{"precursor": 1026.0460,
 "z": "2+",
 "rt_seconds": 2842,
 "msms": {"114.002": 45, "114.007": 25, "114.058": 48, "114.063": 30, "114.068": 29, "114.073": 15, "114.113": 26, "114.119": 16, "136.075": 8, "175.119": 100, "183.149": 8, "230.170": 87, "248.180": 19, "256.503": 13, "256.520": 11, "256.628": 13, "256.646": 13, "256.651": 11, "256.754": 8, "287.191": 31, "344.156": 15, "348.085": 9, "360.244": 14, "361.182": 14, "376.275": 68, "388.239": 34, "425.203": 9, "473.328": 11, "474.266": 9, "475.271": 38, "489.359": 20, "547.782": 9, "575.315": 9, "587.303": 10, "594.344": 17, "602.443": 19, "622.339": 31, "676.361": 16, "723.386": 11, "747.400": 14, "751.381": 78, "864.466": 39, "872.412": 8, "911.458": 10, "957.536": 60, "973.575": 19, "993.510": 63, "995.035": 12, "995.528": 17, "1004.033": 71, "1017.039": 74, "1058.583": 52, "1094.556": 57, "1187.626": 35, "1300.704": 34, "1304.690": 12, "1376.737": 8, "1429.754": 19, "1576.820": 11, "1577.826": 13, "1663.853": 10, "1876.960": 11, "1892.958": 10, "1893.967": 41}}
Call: [+229.1629]-GTSFEIETPIATTLGER [near certain, 99%]
PTMs: a TMT 6/10/11-plex tag on the N-terminus
Chemical formula: C87[13C]4H148N21[15N]O31
Theoretical neutral mass: 2050.0785 Da
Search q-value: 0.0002
Order not shown by the fragments: P9-I10, G15-E16
Peaks accounted for: y1 175.119, whole tag 230.170, b1 287.191, y3-NH3 344.156, a2 360.244, y3 361.182, b2 388.239, y4 474.266, b3 475.271, y5 575.315, a4 594.344, b4 622.339, y6 676.361, a5 723.386, y7 747.400, b5 751.381, b6 864.466, y9 957.536, b7 993.510, precursor-H2O²⁺ 1017.039, y10 1058.583, b8 1094.556, y11 1187.626, y12 1300.704, b10 1304.690, y13 1429.754, y14 1576.820, b13 1577.826, y15 1663.853, b16 1876.960

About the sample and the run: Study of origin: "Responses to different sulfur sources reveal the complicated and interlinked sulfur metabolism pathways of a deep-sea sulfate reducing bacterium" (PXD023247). In terms of species, the sample is from Oceanidesulfovibrio marinus. Sample conditions: run type: fraction series; strain: CS1; material: cells. Protease used: trypsin. The mass spectrometer used was Q Exactive Plus, with HCD as the fragmentation method.